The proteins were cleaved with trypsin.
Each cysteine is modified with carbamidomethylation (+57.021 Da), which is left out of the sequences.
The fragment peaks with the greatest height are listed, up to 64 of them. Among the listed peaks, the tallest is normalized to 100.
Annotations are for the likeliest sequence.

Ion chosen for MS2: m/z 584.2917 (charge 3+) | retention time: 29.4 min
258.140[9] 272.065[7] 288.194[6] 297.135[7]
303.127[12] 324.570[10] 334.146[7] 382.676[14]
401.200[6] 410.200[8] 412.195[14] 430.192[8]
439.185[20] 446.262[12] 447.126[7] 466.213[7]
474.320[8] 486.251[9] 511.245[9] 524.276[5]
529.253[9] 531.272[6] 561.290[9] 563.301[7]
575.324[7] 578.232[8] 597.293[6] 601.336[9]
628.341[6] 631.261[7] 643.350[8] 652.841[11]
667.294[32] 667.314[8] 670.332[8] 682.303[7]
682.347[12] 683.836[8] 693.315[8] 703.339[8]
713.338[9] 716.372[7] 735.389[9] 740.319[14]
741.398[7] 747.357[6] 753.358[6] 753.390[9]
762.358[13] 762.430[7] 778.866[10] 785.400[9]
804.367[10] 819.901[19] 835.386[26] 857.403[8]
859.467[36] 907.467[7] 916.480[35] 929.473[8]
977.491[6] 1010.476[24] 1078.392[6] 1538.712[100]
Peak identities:
- 474.320: y4
- 762.430: y6 +CQ
- 859.467: y7 +P
- 916.480: y8 +G
- 439.185: b4
- 667.314: b6 +LD
- 334.146: b6++
- 382.676: b7++ +P
- 835.386: b8 +A
Rank 1: ATHQ[Deamidated]LDPAGPCQIITK
Conf.: fairly high
Other possibilities: none in contention
Chemical formula: C75H123N21O25S
Intensity explained: 21%
Measured neutral mass: 1749.853 Da